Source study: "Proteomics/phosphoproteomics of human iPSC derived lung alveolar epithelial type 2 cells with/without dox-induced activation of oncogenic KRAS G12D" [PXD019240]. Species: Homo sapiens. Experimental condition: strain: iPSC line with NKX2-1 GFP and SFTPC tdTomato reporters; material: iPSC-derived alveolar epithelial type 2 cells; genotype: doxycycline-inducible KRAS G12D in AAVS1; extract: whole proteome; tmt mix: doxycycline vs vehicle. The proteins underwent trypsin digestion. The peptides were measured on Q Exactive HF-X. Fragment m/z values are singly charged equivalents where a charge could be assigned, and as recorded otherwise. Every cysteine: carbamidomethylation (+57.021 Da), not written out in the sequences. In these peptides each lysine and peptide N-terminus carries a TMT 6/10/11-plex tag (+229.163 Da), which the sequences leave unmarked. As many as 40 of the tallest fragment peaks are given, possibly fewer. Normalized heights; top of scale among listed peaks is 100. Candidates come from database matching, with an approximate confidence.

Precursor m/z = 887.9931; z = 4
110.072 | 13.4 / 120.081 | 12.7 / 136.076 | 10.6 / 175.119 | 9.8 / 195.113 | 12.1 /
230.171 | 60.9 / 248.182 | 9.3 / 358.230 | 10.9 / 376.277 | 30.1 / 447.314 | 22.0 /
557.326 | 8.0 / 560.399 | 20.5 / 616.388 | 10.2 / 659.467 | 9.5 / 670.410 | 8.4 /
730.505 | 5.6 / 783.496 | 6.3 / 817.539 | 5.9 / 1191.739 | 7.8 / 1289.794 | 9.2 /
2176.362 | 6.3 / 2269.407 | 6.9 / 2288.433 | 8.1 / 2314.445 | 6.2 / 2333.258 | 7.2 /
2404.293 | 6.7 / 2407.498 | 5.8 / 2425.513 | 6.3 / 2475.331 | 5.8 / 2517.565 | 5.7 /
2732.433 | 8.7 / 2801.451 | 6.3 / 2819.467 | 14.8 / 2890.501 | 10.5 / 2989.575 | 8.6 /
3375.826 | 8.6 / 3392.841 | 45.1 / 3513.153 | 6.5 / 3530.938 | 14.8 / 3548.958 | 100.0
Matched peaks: 376.28 (y1); 447.31 (y2); 560.40 (y3); 659.47 (y4); 730.51 (y5); 817.54 (y6); 358.23 (b1); 557.33 (b3); 670.41 (b4); 783.50 (b5); 2333.26 (b17); 2404.29 (b18); 2475.33 (b19); 2732.43 (b22); 2819.47 (b23); 2890.50 (b24); 2989.58 (b25); 2801.45 (b23-H2O); 3548.96 (prec); 230.17 (intact tag)
Proposed sequence: QAQILASEAEKAEQINQAAGEASAVLAK + a sodium ion in place of a proton (+21.982 Da) (site open)
How sure: 40%
Not ruled out: none of these 60%